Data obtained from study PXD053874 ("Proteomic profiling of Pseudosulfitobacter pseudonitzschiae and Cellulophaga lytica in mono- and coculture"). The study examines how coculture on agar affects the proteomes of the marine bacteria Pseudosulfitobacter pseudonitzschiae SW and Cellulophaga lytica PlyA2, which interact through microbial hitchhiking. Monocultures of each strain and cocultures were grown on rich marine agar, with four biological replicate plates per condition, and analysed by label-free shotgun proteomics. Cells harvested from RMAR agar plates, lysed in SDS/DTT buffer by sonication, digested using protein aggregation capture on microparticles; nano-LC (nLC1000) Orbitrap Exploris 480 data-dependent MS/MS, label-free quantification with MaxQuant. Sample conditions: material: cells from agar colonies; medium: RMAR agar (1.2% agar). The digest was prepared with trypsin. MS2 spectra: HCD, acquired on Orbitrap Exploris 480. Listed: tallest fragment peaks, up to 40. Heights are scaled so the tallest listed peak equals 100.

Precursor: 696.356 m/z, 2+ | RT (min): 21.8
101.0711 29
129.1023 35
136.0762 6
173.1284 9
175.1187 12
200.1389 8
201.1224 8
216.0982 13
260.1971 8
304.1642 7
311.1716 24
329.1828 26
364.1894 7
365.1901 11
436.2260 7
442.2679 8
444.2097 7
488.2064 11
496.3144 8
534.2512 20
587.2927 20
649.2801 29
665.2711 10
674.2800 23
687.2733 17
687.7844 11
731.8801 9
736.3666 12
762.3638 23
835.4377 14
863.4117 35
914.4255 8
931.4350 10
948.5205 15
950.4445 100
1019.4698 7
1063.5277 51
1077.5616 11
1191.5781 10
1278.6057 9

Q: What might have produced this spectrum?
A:
1) LSQLSTIDTEER [99%]

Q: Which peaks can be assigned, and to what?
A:
m/z 175.1187: y(1) +R
m/z 304.1642: y(2) +E
m/z 534.2512: y(4) +TE
m/z 649.2801: y(5) +D
m/z 762.3638: y(6) +I
m/z 863.4117: y(7) +T
m/z 950.4445: y(8) +S
m/z 1063.5277: y(9) +L
m/z 1191.5781: y(10) +Q
m/z 1278.6057: y(11) +S
m/z 201.1224: b(2) +LS
m/z 329.1828: b(3) +Q
m/z 442.2679: b(4) +L
m/z 587.2927: y(10)-18^2+
m/z 311.1716: b(3)-18
m/z 173.1284: a(2)
m/z 216.0982: internal-SQ
m/z 101.0711: imm. Q

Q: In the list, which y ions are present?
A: y1, y2, y4, y5, y6, y7, y8, y9, y10 and y11.

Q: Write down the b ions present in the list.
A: b2, b3 and b4.

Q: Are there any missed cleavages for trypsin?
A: None.

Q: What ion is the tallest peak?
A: The peak at m/z 950.4445 comes from y(8), that is, the last 8 residues (STIDTEER), charge 1+.